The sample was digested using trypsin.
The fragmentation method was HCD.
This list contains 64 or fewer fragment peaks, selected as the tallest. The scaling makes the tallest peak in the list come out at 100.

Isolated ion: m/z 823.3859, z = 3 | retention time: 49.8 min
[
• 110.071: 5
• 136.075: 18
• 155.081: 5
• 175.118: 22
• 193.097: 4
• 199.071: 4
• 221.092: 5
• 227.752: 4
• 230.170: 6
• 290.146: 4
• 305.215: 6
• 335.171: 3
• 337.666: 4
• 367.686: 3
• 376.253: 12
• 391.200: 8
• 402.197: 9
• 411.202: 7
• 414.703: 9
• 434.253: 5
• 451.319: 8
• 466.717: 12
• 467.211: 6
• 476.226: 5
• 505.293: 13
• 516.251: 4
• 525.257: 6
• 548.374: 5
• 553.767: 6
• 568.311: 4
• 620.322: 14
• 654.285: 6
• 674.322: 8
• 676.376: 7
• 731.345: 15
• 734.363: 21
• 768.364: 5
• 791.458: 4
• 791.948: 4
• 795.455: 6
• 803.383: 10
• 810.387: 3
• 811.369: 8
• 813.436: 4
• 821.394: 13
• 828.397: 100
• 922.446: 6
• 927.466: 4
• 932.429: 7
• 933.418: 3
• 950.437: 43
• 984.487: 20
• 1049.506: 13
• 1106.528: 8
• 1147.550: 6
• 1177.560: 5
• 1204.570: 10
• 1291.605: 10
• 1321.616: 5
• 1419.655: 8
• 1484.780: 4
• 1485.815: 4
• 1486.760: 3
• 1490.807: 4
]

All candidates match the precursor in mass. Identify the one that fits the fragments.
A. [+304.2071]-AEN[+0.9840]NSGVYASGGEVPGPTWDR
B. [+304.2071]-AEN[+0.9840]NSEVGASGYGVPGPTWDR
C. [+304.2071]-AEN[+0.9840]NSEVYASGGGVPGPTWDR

Option B, [+304.2071]-AEN[+0.9840]NSEVGASGYGVPGPTWDR.

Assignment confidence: 0.85
Peak identities:
| m/z | ion |
|---|---|
| 175.12 | y1 |
| 290.15 | y2 |
| 476.23 | y3 |
| 674.32 | y5 |
| 337.67 | y5(2+) |
| 731.35 | y6 |
| 828.40 | y7 |
| 414.70 | y7(2+) |
| 927.47 | y8 |
| 984.49 | y9 |
| 1147.55 | y10 |
| 1204.57 | y11 |
| 1291.61 | y12 |
| 1419.66 | y14 |
| 376.25 | b1 |
| 505.29 | b2 |
| 620.32 | b3 |
| 734.36 | b4 |
| 821.39 | b5 |
| 950.44 | b6 |
| 1049.51 | b7 |
| 1106.53 | b8 |
| 1177.56 | b9 |
| 1321.62 | b11 |
| 810.39 | y7-H2O |
| 811.37 | y7-NH3 |
| 803.38 | b5-H2O |
| 932.43 | b6-H2O |
| 933.42 | b6-NH3 |
| 922.45 | a6 |
| 155.08 | internal PG |
| 193.10 | internal GY-CO |
| 221.09 | internal GY |
| 654.29 | internal PGPTWD |
| 136.08 | Imm-Y |
| 305.22 | whole tag |